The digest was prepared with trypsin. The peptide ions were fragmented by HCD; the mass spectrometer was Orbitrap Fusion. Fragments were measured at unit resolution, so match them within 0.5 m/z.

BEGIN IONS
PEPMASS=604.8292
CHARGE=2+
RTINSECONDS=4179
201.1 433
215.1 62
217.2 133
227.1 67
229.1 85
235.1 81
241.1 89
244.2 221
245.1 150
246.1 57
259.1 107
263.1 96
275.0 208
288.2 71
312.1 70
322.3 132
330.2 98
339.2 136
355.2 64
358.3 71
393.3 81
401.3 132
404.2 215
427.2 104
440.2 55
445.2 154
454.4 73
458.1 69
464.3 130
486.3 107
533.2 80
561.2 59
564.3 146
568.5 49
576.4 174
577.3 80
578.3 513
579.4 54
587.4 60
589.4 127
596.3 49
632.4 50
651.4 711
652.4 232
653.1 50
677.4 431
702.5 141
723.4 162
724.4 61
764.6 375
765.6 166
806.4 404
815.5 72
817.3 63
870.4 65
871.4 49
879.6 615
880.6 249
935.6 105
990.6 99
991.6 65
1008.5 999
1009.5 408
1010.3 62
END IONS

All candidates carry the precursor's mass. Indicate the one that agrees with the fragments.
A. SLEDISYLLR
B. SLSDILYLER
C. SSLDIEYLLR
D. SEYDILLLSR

A, sequence SLEDISYLLR. b and y ions that find a matching peak: 12 for A, 6 for B, 6 for C and 2 for D.

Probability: 99%
Fragment annotation: b2 at 201.1, y2 at 288.2, b3-H2O at 312.1, b3 at 330.2, y3 at 401.3, b4-H2O at 427.2, y7 2+ at 440.2, b4 at 445.2, y4 at 564.3, y5 at 651.4, y5 iso1 at 652.4, y6 at 764.6, y6 iso1 at 765.6, y7 at 879.6, y7 iso1 at 880.6, y8-H2O at 990.6, y8 at 1008.5, y8 iso1 at 1009.5